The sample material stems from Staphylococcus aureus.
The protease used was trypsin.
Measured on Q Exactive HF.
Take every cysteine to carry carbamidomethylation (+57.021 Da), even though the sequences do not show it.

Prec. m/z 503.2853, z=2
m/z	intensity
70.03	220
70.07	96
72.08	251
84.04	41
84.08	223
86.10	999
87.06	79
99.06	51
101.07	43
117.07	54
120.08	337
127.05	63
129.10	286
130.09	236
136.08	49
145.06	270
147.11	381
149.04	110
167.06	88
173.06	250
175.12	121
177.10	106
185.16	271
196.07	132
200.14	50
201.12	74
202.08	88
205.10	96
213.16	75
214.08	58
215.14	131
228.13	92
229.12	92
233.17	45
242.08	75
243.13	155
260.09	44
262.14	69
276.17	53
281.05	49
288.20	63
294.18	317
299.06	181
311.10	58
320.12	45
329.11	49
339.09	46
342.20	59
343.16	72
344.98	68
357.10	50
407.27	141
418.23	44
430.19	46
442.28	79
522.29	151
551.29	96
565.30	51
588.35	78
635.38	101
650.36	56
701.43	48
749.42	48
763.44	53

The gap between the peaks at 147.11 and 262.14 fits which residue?
The peaks are 115.03 apart, matching aspartate (D) with residue mass 115.03.

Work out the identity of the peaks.
147.11 [y1], 262.14 [y2], 418.23 [y4], 565.30 [y5], 213.16 [b2], 129.10 [y1-H2O], 130.09 [y1-NH3], 185.16 [a2], 320.12 [int. DFG], 72.08 [imm V], 84.08 [imm K-NH3], 86.10 [imm L/I], 120.08 [imm F]

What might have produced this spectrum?
IVIDFGVDK, near certain, 99%